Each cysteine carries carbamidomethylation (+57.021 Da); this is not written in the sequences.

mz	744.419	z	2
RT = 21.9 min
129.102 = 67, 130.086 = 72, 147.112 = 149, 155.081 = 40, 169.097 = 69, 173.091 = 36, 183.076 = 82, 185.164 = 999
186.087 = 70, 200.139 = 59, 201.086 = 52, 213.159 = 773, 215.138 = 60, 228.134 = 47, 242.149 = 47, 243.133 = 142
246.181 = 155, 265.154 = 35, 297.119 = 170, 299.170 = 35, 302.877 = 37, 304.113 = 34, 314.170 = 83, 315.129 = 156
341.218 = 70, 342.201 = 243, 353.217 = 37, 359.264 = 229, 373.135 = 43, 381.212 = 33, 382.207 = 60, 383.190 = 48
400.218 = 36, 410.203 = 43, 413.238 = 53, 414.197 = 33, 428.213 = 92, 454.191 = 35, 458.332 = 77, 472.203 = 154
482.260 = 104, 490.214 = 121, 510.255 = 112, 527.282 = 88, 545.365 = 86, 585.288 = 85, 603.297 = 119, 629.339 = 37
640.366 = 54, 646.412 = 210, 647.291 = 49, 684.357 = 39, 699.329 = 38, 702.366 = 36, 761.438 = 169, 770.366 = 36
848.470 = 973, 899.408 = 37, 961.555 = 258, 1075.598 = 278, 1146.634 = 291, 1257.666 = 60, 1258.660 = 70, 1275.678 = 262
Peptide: VLQ(+0.98)ANISDTSVIVK [99%]
Formula: C65H114N16O23
Theoretical neutral mass: 1486.8243 Da
Intensity explained: 79%
Bond coverage: 12 of 13
Ion assignments: 129.102 (y_1-H2O+), 130.086 (y_1-NH3+), 147.112 (y_1+), 173.091 (int(Q(+0.98)A-CO)), 185.164 (a_2+), 186.087 (int(AN)), 200.139 (int(NI-CO)), 201.086 (int(Q(+0.98)A)), 213.159 (b_2+), 215.138 (int(LQ(+0.98)-CO)), 228.134 (int(NI)), 243.133 (int(LQ(+0.98))), 246.181 (y_2+), 299.170 (int(ANI)), 304.113 (int(SDT)), 314.170 (int(LQ(+0.98)A)), 315.129 (int(Q(+0.98)AN)), 342.201 (b_3+), 359.264 (y_3+), 413.238 (b_4+), 428.213 (int(LQ(+0.98)AN)), 458.332 (y_4+), 510.255 (b_5-NH3+), 527.282 (b_5+), 545.365 (y_5+), 629.339 (y_12-H2O++), 640.366 (b_6+), 646.412 (y_6+), 761.438 (y_7+), 848.470 (y_8+), 961.555 (y_9+), 1075.598 (y_10+), 1146.634 (y_11+), 1257.666 (y_12-H2O+), 1258.660 (y_12-NH3+), 1275.678 (y_12+)

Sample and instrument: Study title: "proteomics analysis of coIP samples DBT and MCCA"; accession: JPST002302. Sample origin: Mus musculus. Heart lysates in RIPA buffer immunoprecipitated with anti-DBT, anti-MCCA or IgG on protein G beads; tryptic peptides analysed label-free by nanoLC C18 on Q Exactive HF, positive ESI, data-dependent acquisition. Recorded for this sample: treatment: anti-MCCA antibody pull-down. enzyme=trypsin. Fragmentation: HCD.